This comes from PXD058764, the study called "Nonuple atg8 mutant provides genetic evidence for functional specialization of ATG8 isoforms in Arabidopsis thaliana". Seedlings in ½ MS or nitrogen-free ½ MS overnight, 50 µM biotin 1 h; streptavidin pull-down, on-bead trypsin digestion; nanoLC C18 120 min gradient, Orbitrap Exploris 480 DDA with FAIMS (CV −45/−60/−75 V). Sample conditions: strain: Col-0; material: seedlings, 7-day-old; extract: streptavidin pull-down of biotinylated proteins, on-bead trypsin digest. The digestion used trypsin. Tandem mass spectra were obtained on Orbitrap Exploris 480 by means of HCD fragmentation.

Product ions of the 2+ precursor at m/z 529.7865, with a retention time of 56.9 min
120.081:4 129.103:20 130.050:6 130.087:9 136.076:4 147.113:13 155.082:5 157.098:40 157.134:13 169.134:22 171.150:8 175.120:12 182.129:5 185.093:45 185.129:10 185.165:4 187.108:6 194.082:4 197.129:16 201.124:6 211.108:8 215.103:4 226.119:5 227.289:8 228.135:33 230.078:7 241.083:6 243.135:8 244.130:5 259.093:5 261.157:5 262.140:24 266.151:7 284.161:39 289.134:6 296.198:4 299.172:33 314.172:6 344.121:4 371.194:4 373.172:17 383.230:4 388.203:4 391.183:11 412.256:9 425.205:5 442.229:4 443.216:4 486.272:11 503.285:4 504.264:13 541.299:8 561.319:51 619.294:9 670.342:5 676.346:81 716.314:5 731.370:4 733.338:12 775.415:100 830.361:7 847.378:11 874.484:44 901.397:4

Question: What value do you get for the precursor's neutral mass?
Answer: M = (m/z − 1.00728) × 2 = 1057.558 Da.

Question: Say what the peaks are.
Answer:
- y7, 775.42
- y6, 676.35
- y5, 561.32
- b2, 185.09
- y8, 874.48
- a2, 157.10
- b3, 284.16
- internal PV-CO, 169.13
- internal PV, 197.13
- y1, 175.12
- y9++, 486.27
- b3-H2O, 266.15
- internal VD-CO, 187.11
- y2-NH3, 289.13
- internal VVD, 314.17
- b4, 383.23
- internal VVDG, 371.19
- internal VD, 215.10
- internal PVV, 296.20

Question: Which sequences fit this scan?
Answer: SPVVDGVVMR, very strong

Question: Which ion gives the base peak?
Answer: mz=775.415; ion=y7; description=the last 7 residues (VDGVVMR), charge 1+